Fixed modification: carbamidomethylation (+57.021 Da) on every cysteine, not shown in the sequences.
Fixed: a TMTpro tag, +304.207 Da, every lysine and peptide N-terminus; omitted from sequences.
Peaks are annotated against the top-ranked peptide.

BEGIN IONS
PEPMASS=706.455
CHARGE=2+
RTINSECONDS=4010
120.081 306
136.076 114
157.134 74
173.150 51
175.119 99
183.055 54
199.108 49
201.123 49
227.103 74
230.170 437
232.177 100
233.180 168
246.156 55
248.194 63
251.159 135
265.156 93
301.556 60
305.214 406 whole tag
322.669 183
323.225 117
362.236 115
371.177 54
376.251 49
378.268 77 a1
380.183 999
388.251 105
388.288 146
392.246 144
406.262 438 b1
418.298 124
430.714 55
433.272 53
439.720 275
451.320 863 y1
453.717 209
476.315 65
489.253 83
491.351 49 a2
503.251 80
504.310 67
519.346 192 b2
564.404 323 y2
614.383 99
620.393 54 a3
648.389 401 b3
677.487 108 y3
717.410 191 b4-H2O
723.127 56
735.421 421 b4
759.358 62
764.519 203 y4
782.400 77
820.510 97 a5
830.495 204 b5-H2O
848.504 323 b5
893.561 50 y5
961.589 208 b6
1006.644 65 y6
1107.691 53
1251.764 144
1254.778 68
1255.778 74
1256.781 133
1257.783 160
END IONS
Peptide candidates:
- TLESLLK	secure, 99%
Modifications: only the fixed ones
Calculated monoisotopic mass: 1410.8943 Da
Explained intensity: 44%
Backbone bonds with an ion: 6 of 6
Taxon: Rattus norvegicus
Stretches of unproven order: none

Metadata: The sample is from Rattus norvegicus. Conditions of this sample: material: whole brain. The digest was prepared with trypsin. Fragmentation by HCD; spectra measured on Orbitrap Fusion.